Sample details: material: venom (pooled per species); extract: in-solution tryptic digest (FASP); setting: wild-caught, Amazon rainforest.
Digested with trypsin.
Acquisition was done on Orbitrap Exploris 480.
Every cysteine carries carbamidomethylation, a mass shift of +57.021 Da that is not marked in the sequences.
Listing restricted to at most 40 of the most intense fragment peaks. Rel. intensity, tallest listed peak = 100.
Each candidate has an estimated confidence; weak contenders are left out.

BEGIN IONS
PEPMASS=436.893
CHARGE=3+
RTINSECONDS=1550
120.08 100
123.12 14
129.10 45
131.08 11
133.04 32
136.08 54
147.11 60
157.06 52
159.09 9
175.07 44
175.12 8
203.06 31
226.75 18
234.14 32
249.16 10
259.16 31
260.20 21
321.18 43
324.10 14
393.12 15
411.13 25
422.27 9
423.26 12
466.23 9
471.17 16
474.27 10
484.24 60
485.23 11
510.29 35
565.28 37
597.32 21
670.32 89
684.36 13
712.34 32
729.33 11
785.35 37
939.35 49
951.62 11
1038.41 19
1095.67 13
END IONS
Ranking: {"KLYCFLYSSK": "high"}
Calculated mass: 1307.6584 Da
Matched intensity: 46%
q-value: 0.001
Source protein: Snake venom metalloproteinase (A0A1L8D646)
Precursor neutral mass: 1307.657 Da
Cleavage: one end was not made by the enzyme
Fragment assignments: y1 (147.11), y2 (234.14), y3 (321.18), y4 (484.24), y5 (597.32), b4 (565.28), b5 (712.34), y1-H2O (129.10), y4-H2O (466.23), a5 (684.36), immonium F (120.08), immonium C(cam) (133.04), immonium Y (136.08)